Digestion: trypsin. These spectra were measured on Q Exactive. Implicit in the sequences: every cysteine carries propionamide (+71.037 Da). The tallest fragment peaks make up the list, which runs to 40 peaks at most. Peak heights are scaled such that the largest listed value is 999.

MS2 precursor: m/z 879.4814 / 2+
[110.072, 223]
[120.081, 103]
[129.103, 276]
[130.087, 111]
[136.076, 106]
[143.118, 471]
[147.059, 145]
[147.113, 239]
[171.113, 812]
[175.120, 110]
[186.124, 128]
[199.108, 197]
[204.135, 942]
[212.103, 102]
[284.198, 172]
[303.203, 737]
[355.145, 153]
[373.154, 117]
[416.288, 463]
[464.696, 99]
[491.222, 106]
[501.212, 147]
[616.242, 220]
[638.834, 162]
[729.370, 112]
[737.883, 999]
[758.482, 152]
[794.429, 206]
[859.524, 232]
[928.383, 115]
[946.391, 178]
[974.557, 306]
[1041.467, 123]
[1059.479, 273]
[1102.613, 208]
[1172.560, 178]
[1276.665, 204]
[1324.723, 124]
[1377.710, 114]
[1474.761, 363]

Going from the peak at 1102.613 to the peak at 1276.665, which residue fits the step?
Difference 174.052, in line with cysteine (C) with propionamide (residue mass 174.046).

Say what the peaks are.
* 129.103 = y1-H2O
* 130.087 = y1-NH3
* 143.118 = a2
* 147.113 = y1
* 171.113 = b2
* 186.124 = y2-H2O
* 199.108 = PT internal
* 204.135 = y2
* 284.198 = b3
* 303.203 = y3
* 355.145 = PTC-H2O internal
* 373.154 = PTC internal
* 416.288 = y4
* 501.212 = PTCQ internal
* 616.242 = PTCQD internal
* 638.834 = y12²⁺
* 729.370 = y14-NH3²⁺
* 737.883 = y14²⁺
* 758.482 = y8
* 794.429 = y15²⁺
* 859.524 = y9
* 974.557 = y10
* 1102.613 = y11
* 1276.665 = y12
* 1377.710 = y13
* 1474.761 = y14

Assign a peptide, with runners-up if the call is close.
GILPTCQDTGTAIIVGK (prob. 99%)

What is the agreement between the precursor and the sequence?
The calculated value is m/z 879.4769, and the resulting error is +5.1 ppm.